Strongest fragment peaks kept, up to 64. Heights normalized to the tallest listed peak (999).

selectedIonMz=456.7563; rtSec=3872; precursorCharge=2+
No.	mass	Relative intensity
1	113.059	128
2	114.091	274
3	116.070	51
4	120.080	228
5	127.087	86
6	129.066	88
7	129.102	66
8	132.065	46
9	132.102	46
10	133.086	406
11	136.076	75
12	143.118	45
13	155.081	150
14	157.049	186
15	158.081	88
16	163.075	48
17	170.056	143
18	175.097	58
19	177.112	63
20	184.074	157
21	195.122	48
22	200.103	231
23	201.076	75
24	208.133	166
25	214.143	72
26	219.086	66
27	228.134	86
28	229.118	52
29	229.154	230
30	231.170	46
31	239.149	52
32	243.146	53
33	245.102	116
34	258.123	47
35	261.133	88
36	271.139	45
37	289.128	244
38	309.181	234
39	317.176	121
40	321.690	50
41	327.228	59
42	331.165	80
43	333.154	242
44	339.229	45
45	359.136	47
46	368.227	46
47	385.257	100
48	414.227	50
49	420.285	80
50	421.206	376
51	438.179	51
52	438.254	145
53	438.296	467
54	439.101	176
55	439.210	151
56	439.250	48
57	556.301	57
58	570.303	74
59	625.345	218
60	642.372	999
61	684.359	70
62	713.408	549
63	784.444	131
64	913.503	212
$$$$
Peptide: GAAAWARPL
Reliability: almost certain, 99%
Chemical formula: C42H65N13O10
Precursor mass error: +0.3 ppm
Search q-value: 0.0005
Protein match: GDP-fucose protein O-fucosyltransferase 1 (POFUT1, Q9H488)
Stretches of unproven order: G1-A2, W5-A6
Annotated peaks: 114.091 = y1-H2O | 129.066 = b2 | 132.102 = y1 | 200.103 = b3 | 229.154 = y2 | 243.146 = a4 | 271.139 = b4 | 321.690 = y5²⁺ | 368.227 = y3-NH3 | 385.257 = y3 | 414.227 = internal WAR | 439.210 = b5-H2O | 625.345 = y5-NH3 | 642.372 = y5 | 684.359 = b7 | 713.408 = y6 | 784.444 = y7

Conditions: Derived from Homo sapiens. Sample preparation did not include digestion with a protease. Analysis was carried out on LTQ FT.